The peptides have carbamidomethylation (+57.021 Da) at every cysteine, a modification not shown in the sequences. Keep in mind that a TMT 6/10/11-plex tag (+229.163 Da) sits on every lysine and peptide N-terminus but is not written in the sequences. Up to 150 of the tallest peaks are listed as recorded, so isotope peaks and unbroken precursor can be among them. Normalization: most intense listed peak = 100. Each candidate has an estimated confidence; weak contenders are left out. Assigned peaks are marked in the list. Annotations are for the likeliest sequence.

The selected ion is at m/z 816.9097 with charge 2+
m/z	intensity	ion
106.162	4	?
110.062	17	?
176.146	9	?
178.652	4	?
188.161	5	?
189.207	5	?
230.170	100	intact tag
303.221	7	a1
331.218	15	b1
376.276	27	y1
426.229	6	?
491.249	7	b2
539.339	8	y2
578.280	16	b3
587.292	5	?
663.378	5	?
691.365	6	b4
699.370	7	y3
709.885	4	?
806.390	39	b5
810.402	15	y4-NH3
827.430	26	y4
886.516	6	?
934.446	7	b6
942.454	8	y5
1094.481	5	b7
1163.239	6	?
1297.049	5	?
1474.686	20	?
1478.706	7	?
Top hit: TCSLDQCYK
Probability: 99%
Modifications: only the fixed ones
Molecular formula: C63[13C]8H115N15[15N]2O22S2
Monoisotopic mass: 1631.8053 Da
Error: -0.3 ppm
Backbone bonds with an ion: 8 of 8
Observed mass: 1631.805 Da

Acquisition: The sample under study is from Homo sapiens. Sample conditions: material: secretome (cell culture supernatant). Proteolysis: trypsin. For these measurements the instrument was Q Exactive.